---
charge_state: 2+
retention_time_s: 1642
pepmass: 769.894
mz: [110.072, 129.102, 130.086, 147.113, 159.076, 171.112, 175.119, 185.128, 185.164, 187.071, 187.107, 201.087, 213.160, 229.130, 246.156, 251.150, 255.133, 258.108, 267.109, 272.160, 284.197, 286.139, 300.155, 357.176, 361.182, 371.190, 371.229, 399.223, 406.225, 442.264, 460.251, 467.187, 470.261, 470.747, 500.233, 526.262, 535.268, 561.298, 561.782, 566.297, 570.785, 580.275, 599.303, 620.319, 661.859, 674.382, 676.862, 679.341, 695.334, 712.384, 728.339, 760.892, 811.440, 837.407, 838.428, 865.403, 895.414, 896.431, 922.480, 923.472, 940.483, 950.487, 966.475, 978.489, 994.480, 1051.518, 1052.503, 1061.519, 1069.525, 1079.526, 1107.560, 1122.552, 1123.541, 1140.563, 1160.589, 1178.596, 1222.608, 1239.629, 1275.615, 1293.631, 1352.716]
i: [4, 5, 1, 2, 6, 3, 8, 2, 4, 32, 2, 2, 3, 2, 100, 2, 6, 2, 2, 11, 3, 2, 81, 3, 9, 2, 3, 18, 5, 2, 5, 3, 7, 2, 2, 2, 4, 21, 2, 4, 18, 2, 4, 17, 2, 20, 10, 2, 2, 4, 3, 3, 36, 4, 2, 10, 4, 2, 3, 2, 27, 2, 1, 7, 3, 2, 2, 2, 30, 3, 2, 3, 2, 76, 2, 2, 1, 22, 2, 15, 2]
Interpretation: DALVAEEHLTVDAR - 99%
Mods: none
Precursor neutral mass: 1537.773 Da
Residues the ladder does not order: none
Fragment assignments: {"246.156": "y2", "300.155": "b3", "1140.563": "y10", "811.440": "y7", "187.071": "b2", "1069.525": "y9", "940.483": "y8", "1239.629": "y11", "561.298": "y5", "674.382": "y6", "399.223": "b4", "570.785": "y10^2", "620.319": "y11^2", "1293.631": "b12", "272.160": "a3", "865.403": "b8", "676.862": "y12^2", "361.182": "y3", "175.119": "y1", "470.261": "b5", "978.489": "b9", "159.076": "a2", "460.251": "y4", "406.225": "y7^2", "535.268": "y9^2", "185.164": "int(LV-CO)", "599.303": "b6", "110.072": "immonium H", "712.384": "y13^2", "837.407": "a8", "760.892": "p-H2O^2", "213.160": "int(LV)", "1079.526": "b10", "728.339": "b7", "1122.552": "y10-H2O", "922.480": "y8-H2O", "284.197": "int(ALV)", "371.229": "a4", "171.112": "int(VA)", "467.187": "int(AEEH)", "1160.589": "b11-H2O", "1352.716": "y12", "1178.596": "b11", "1051.518": "y9-H2O", "1061.519": "b10-H2O", "185.128": "int(AL)", "1123.541": "y10-NH3", "1275.615": "b12-H2O", "470.747": "y8^2", "1052.503": "y9-NH3", "286.139": "int(VDA)", "201.087": "int(AE)", "229.130": "y2-NH3", "950.487": "a9", "442.264": "a5", "526.262": "y9-H2O^2", "561.782": "y10-H2O^2", "251.150": "int(HL)", "267.109": "int(EH)", "1222.608": "y11-NH3"}

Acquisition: Sample from Homo sapiens. Conditions of this sample: run type: fraction series; strain: Hep3B; material: cells; health: hepatocellular carcinoma; method: Q Exactive, data-dependent LC-MS/MS; fraction: fraction 19. Fragmentation was done with HCD.